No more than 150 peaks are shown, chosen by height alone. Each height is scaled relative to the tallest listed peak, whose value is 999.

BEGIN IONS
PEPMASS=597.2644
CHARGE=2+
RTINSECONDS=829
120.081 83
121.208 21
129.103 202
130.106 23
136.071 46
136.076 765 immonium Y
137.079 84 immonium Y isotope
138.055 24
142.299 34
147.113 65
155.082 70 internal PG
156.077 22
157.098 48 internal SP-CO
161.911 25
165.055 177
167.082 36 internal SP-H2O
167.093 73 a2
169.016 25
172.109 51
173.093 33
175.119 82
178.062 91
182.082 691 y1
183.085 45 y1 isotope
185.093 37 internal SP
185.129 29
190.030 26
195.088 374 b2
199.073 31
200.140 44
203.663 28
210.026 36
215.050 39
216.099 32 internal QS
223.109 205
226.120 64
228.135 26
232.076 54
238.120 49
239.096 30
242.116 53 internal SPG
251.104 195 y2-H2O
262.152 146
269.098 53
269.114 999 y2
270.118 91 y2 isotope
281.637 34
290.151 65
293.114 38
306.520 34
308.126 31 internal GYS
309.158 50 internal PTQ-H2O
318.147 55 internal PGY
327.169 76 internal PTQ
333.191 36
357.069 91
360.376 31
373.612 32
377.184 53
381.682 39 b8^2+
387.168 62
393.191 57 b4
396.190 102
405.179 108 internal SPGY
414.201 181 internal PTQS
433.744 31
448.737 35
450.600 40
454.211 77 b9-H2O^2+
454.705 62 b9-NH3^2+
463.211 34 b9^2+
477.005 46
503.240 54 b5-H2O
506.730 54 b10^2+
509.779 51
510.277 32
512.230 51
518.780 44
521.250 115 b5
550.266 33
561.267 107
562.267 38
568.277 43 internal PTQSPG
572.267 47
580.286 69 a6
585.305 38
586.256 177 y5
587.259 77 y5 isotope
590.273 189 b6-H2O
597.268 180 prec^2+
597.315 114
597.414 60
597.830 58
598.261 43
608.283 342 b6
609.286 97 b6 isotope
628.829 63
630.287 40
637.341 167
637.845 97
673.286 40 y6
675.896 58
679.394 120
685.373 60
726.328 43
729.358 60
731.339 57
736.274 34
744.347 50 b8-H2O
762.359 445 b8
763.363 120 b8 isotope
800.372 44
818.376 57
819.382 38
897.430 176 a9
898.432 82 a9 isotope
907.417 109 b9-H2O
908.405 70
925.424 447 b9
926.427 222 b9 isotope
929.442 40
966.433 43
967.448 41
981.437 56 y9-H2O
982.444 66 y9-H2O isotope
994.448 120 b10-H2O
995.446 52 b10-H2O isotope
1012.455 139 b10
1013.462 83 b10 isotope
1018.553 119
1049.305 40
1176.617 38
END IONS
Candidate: GHPTQSPGYSY
Chance of being right: 0.99
Calculated monoisotopic mass: 1192.5149 Da; Mass error: -0.5 ppm; Matched intensity: 63%; Taxon: Homo sapiens; Neutral mass: 1192.514 Da; Peptide ends: one end was not made by the enzyme

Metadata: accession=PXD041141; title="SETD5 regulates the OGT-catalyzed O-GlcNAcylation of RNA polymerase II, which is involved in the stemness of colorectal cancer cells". Organism of origin: Homo sapiens. Conditions of this sample: strain: HEK293T; material: cells, anti-FLAG immunoprecipitate (SETD5 gel band); genotype: Flag-SETD5 and OGT overexpression; treatment: Thiamet-G (OGA inhibitor); extract: anti-FLAG immunoprecipitation, in-gel tryptic digest. Proteolysis: trypsin. Run on Orbitrap Fusion Lumos, fragmented with HCD.